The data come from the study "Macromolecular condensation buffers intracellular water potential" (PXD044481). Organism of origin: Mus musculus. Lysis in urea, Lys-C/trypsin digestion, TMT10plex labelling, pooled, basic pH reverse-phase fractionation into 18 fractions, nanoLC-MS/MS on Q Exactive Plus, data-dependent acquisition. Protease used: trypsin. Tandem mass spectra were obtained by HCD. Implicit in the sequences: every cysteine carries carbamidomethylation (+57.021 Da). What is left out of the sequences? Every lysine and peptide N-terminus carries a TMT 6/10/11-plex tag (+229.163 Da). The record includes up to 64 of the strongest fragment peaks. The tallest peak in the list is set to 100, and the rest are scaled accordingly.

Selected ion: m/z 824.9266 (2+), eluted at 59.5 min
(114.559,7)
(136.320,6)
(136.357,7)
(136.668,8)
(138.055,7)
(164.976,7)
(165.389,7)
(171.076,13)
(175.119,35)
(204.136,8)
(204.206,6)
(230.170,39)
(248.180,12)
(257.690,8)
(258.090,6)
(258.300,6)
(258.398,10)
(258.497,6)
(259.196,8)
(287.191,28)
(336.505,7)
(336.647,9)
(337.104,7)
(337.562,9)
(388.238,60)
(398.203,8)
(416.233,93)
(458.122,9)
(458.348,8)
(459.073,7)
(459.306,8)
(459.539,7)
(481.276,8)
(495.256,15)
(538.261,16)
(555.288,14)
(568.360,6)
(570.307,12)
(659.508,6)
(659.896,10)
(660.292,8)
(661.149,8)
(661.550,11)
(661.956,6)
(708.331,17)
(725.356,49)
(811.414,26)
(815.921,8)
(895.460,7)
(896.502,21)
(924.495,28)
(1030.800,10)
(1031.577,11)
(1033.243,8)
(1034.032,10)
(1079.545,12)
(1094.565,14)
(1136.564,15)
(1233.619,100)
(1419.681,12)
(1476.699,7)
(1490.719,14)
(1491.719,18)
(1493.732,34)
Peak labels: 175.119 [y1 +R], 555.288 [y5], 725.356 [y7 +P[Oxidation]G], 895.460 [y9 +GL], 1079.545 [y11 +PS], 1136.564 [y12 +G], 1233.619 [y13 +P], 287.191 [b1 +G], 416.233 [b2 +E], 570.307 [b4 +PG], 811.414 [b7 +PSG], 924.495 [b8 +L], 1094.565 [b10 +P[Oxidation]G], 538.261 [y5-NH3], 708.331 [y7-NH3], 259.196 [a1], 388.238 [a2], 896.502 [a8], 815.921 [precursor-H2O²⁺], 171.076 [int(P[Oxidation]G)], 230.170 [tag ion]
Best hit: GEPGPSGLP[Oxidation]GPPGER
Confidence: favoured
Observed mass: 1647.839 Da